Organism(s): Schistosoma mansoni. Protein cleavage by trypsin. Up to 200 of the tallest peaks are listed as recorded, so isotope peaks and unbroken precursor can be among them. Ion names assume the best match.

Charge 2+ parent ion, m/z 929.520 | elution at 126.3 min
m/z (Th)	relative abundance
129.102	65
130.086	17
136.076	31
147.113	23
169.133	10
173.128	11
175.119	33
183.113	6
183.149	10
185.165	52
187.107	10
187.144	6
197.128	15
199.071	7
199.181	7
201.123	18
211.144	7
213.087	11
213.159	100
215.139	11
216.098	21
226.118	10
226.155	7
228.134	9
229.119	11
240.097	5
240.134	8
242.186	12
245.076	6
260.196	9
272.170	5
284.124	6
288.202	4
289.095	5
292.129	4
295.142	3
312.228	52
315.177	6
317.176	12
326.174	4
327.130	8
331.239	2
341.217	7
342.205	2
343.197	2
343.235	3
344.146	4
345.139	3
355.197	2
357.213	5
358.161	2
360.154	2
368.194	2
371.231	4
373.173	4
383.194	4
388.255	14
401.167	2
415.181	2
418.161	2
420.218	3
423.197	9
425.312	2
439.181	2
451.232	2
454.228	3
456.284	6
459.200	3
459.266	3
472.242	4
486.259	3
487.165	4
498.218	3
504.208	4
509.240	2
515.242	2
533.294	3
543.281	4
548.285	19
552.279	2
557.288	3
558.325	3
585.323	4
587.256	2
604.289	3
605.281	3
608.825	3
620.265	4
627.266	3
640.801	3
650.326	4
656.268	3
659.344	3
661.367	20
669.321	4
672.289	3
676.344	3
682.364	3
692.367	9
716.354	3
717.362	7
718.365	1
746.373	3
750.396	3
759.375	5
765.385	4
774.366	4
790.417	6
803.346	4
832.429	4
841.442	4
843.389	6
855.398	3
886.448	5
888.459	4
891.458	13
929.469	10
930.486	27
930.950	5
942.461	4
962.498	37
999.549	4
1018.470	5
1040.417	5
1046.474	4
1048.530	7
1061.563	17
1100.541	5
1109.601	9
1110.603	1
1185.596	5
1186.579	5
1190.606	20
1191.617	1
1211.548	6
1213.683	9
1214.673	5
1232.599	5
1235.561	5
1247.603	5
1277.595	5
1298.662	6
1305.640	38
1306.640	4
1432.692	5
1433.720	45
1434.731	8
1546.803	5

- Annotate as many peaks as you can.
  129.10 is y1-H2O, 130.09 is y1-NH3, 147.11 is y1, 185.17 is a2, 201.12 is internal EV-CO, 213.16 is b2, 229.12 is internal EV, 242.19 is y2-H2O, 245.08 is internal DE, 260.20 is y2, 289.10 is internal C[Carbamidomethyl]GA, 312.23 is b3, 331.24 is y3, 344.15 is internal DEV, 357.21 is internal IKD, 371.23 is y4-NH3, 373.17 is internal KDE, 388.26 is y4, 415.18 is internal DEVA, 425.31 is b4, 456.28 is internal VIKD, 472.24 is internal KDEV, 486.26 is internal IKDE, 504.21 is internal TELC[Carbamidomethyl], 548.29 is y5, 661.37 is y6, 717.36 is y13++, 765.39 is y14-NH3++, 790.42 is y7, 891.46 is y8, 962.50 is y9, 1061.56 is y10, 1190.61 is y11, 1191.62 is y11 13C, 1305.64 is y12, 1306.64 is y12 13C, 1433.72 is y13, 1434.73 is y13 13C, 1546.80 is y14

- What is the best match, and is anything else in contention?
  IVVIKDEVATELC[Carbamidomethyl]GALK
Assignment confidence: confident

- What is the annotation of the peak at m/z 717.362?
  m/z 717.362: y13++, the last 13 residues (KDEVATELCGALK), charge 2+.

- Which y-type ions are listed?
  y1, y2, y3, y4, y5, y6, y7, y8, y9, y10, y11, y12, y13 and y14.

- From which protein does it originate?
  Glycerol-3-phosphate dehydrogenase [NAD(+)] (C4Q5J8), residues 189 to 205 (not unique: other genes encoding it, 1).

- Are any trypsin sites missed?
  1 found, after K5.